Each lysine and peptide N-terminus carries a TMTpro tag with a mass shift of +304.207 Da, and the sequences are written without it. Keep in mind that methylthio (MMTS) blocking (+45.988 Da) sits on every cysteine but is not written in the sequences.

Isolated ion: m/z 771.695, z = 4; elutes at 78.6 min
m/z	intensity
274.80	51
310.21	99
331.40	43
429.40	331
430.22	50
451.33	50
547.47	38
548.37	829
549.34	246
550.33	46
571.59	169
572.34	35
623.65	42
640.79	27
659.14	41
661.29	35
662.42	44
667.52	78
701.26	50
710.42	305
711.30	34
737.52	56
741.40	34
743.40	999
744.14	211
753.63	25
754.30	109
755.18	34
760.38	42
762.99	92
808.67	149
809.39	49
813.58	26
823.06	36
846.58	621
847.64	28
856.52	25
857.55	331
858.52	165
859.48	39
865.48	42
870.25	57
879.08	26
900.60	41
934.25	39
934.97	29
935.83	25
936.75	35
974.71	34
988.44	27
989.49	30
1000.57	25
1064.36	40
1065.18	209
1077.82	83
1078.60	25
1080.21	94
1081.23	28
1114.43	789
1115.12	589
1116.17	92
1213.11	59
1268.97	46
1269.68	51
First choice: FVASKPLEEEEMEVPVLPK (prob. 99%)
Formula: C123[13C]21H234N24[15N]6O40S
Theoretical neutral mass: 3082.7446 Da
Taxon: Homo sapiens
Observed mass: 3082.751 Da
Residues the ladder does not order: F1-K5, P6-E10, E11-V14, V16-L17
Annotated peaks: 743.40: y4-NH3 or b14(3+); 548.37: y2; 1114.43: b14(2+); 857.55: y5; 429.40: y5(2+); 549.34: y2+i; 571.59: b5(2+); 858.52: y5+i; 870.25: b10(2+); 451.33: y1; 1268.97: b17(2+); 760.38: y4

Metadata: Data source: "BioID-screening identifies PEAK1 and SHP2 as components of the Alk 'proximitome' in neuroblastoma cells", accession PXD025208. Biological source: Homo sapiens. Recorded for this sample: strain: neuroblastoma cell line expressing inducible ALK-BirA*; material: cells; extract: streptavidin pull-down of biotinylated proteins. Enzyme: trypsin. Setup: Orbitrap Fusion Lumos, CID. Fragment tolerance: 0.5 m/z.